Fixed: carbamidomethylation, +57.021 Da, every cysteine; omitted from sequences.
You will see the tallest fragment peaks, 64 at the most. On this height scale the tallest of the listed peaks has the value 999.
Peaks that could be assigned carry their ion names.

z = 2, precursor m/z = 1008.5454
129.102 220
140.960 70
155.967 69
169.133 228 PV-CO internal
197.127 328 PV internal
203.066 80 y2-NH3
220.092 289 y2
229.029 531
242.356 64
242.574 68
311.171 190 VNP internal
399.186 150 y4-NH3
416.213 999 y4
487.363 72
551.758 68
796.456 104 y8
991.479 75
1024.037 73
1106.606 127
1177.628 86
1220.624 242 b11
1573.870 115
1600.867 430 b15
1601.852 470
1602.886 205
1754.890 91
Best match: KAPEEPNIQVNPLGIPVNS [0.60]
Neutral mass: 2015.076 Da

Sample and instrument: Sample from Homo sapiens. The sample: material: frontal cortex; clinical group: Alzheimer's disease. Cleavage enzyme: Lys-N. The fragmentation method was HCD, and the measurements were made on Orbitrap Eclipse.